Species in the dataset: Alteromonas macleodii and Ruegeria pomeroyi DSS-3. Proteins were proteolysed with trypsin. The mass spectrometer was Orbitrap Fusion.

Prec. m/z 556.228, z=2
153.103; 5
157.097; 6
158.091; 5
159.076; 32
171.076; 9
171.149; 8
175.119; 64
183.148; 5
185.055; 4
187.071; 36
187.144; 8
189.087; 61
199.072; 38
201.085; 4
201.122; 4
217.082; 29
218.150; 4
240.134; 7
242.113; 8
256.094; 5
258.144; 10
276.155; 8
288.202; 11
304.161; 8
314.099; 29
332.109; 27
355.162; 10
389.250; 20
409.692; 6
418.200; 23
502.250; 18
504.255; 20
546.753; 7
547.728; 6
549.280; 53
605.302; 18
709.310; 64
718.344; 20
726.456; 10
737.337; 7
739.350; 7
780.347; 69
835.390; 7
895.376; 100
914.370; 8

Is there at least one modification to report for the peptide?
Yes, as follows: carbamidomethylation on C5 and carbamidomethylation on C6.

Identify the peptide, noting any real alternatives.
DTDAC(+57.02)C(+57.02)TLR [firm, 99%]

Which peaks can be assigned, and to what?
y1 +R 175.119, y2 +L 288.202, y3 +T 389.250, y4 +C(+57.02) 549.280, y5 +C(+57.02) 709.310, y5++ 355.162, y6 +A 780.347, y7 +D 895.376, b2 +DT 217.082, b3 +D 332.109, y1-NH3 158.091, b2-H2O 199.072, b3-H2O 314.099, a2 189.087, internal DA-CO 159.076, internal DA 187.071

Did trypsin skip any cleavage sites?
None present.

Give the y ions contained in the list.
y1, y2, y3, y4, y5, y6 and y7.

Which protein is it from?
Adenosine 5'-phosphosulfate reductase (cysH, Q5LQ61, Ruegeria pomeroyi), residues 124 to 132.

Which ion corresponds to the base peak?
m/z: 895.376 | Ion: y7 | Description: the last 7 residues (DACCTLR), charge 1+